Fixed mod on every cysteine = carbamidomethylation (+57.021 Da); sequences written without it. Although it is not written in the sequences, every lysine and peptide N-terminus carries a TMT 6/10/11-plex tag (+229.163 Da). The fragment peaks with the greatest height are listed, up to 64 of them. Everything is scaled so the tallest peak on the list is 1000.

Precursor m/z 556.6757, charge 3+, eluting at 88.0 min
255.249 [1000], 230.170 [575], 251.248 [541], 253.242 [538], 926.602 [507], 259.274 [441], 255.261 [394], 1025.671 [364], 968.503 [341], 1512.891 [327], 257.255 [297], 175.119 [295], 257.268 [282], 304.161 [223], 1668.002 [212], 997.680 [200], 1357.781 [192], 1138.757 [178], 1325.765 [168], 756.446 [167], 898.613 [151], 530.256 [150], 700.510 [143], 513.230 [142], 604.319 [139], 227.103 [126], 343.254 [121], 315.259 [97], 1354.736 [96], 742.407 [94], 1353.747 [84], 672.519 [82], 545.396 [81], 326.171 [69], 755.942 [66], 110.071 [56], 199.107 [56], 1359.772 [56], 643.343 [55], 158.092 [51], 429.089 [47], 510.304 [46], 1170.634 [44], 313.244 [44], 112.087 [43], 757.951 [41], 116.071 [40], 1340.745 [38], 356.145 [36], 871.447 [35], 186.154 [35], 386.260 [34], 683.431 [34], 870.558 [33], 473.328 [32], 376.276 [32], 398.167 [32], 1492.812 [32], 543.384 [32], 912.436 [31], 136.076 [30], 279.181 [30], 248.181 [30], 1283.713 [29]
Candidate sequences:
#1 IKPEVLPEER 99%
Molecular formula: C70[13C]8H132N16[15N]2O21; Precursor error: +1.7 ppm; Backbone bonds with an ion: 8 of 9; Measured neutral mass: 1667.005 Da; Stretches of unproven order: P7-E8
Assigned peaks:
175.119  y1
304.161  y2
530.256  y4
643.343  y5
742.407  y6
871.447  y7
968.503  y8
1325.765  y9
343.254  b1
700.510  b2
926.602  b4
1025.671  b5
1138.757  b6
158.092  y1-NH3
513.230  y4-NH3
315.259  a1
672.519  a2
898.613  a4
997.680  a5
1668.002  p
326.171  int(PEV)
356.145  int(PEE)
683.431  int(KPEV)
112.087  imm R-NH3
230.170  intact tag

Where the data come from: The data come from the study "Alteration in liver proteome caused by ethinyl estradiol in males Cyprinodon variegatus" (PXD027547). Species sampled: Cyprinodon variegatus. Liver proteins extracted in urea/thiourea/CHAPS by sonication, acetone precipitated, trypsin digested, TMT10-plex labelled, pooled, high-pH reversed-phase fractionated into 8 fractions; nanoLC (EASY-nLC) ESI-MS/MS on LTQ Orbitrap Elite. enzyme=trypsin. Run on LTQ Orbitrap Elite.